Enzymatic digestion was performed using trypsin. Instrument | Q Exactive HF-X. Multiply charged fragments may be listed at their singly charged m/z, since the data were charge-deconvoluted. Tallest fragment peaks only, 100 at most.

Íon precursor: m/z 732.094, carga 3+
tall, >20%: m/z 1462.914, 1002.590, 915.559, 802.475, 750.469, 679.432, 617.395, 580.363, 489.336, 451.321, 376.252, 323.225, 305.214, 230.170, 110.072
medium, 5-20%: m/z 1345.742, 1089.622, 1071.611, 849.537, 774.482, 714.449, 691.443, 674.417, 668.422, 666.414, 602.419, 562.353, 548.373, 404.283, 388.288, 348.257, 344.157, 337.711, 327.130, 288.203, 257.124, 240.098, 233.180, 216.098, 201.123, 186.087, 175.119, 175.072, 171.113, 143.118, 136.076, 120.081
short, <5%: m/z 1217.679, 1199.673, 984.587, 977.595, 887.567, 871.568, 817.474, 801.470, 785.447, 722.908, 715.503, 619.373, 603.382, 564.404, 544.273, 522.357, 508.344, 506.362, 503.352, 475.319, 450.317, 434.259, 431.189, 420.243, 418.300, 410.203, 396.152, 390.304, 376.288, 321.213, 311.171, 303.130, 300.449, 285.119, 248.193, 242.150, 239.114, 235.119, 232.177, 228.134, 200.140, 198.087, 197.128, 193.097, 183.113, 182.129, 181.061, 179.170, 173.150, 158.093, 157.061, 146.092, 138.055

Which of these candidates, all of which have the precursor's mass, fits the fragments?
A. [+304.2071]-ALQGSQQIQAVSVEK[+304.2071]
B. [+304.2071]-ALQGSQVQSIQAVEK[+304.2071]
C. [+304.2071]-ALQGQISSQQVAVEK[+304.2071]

C fits best. The counts of b and y ions that match are 7 for A, 8 for B and 16 for C.

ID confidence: firm
What each peak is: y1 451.321, y2 580.363, y3 679.432, y4 750.469, y5 849.537, y6 977.595, b1 376.252, b2 489.336, b3 617.395, b4 674.417, b5 802.475, b6 915.559, b7 1002.590, b8 1089.622, b9 1217.679, b10 1345.742, y2-H2O 562.353, b5-NH3 785.447, b7-H2O 984.587, b8-H2O 1071.611, b9-H2O 1199.673, a1 348.257, a5 774.482, a6 887.567, internal VA-CO 143.118, internal SS-H2O 157.061, internal QG-CO 158.093, internal VA 171.113, internal SS 175.072, internal IS-H2O 183.113, internal QG 186.087, internal SQ-H2O 198.087, internal QV-CO 200.140, internal IS 201.123, internal SQ 216.098, internal QV 228.134, internal LQ 242.150, internal QQ 257.124, internal SSQ-H2O 285.119, internal SSQ 303.130, internal SQQ 344.157, internal SSQQ 431.189, tag ion 305.214